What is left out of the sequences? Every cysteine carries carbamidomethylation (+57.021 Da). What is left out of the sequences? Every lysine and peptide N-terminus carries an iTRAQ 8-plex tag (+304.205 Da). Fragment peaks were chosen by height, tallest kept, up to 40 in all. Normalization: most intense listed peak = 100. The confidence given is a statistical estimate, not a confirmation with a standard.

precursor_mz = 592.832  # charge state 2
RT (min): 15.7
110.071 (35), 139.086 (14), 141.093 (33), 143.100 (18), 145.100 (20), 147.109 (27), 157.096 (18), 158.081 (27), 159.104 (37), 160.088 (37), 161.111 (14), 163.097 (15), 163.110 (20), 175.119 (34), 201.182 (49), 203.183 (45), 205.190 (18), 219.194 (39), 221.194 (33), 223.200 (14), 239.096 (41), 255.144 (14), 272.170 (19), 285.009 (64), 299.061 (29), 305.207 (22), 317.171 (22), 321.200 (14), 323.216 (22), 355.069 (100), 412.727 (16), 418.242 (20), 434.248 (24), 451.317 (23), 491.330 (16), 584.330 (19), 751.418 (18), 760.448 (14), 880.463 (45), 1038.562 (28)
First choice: EQHTLPR
How sure: very low
Neutral mass: 1183.649 Da
Peaks accounted for: 110.071 = imm H, 175.119 = y1, 255.144 = y2-NH3, 272.170 = y2, 434.248 = b1, 584.330 = precursor-NH3²⁺, 751.418 = y6

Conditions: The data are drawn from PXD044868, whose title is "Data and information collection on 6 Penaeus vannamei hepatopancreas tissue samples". This one is from Penaeus vannamei. Proteins were cut into peptides with trypsin. What were the spectra measured on? Q Exactive HF.